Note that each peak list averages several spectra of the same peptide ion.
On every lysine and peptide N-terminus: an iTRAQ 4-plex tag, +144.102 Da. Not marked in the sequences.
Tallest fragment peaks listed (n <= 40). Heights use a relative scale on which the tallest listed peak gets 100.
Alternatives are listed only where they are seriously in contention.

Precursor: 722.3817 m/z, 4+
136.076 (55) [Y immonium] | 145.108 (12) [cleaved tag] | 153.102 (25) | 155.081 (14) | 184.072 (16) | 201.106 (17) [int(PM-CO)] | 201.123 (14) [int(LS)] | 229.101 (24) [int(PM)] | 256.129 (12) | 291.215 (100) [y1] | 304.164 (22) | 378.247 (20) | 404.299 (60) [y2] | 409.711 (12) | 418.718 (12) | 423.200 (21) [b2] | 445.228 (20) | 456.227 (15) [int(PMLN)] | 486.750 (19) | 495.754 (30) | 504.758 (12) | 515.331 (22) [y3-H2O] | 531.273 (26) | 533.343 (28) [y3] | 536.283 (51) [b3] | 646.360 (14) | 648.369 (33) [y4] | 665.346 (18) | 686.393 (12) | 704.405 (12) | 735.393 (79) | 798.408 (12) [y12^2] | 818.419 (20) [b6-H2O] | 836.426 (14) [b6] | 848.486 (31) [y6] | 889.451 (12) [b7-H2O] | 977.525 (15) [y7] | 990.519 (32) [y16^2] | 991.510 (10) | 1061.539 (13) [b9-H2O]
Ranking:
- DYIQATATAVLPMLNYELSDEIK (confident, 99%)
Mods: only the fixed ones
Formula: C124[13C]6H208N28[15N]2O41S
Matched intensity: 61%

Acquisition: Taxonomy: Plasmodium falciparum. Fragmentation by HCD.